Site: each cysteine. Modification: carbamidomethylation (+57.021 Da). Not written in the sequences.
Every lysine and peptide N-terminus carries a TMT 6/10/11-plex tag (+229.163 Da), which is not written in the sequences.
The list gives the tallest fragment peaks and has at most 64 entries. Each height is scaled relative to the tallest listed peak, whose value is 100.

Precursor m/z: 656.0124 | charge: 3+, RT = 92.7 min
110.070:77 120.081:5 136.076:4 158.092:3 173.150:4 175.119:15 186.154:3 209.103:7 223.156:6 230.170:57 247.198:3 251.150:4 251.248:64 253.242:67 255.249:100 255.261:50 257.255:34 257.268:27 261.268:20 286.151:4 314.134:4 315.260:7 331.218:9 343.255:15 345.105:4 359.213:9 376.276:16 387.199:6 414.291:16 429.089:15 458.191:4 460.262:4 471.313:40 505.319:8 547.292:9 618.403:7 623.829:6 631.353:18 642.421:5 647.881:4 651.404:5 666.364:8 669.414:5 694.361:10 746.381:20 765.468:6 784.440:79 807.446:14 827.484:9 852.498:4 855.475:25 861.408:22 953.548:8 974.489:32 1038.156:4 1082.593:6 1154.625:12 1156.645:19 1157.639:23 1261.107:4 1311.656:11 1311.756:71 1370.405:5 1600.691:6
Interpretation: LAGPTDAHLDDNLTQR (confidence 0.99)
Mods: only the fixed ones
Precursor error: +1.8 ppm
Measured neutral mass: 1965.015 Da
Order not shown by the fragments: P4-T5, N12-Q15
Peak labels:
H immonium	110.070
y1-NH3	158.092
y1	175.119
tag ion	230.170
y2-NH3	286.151
internal PTD	314.134
a1	315.260
b1	343.255
internal DDN	345.105
y3-NH3	387.199
b2	414.291
internal LDDN	458.191
b3	471.313
y5	631.353
b5-H2O	651.404
b5	669.414
y6	746.381
b6	784.440
a7	827.484
b7	855.475
y7	861.408
y8	974.489
Likely co-fragmented peptide: ETSFIEK/2 at m/z 656.38, with y1 376.276, b2 460.262, y2 505.319, b3 547.292, y3 618.403, b4 694.361, y4 765.468, b5 807.446, y5 852.498, y6 953.548

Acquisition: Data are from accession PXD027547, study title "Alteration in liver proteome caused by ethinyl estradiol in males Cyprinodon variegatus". Species of origin: Cyprinodon variegatus. The sample: run type: fraction series; material: liver; sex: male; TMT mix: 5 ethinyl estradiol 100 ng/L pools and 5 solvent control (DMSO) pools; time: 7 days exposure. Proteolysis: trypsin. Recorded on LTQ Orbitrap Elite.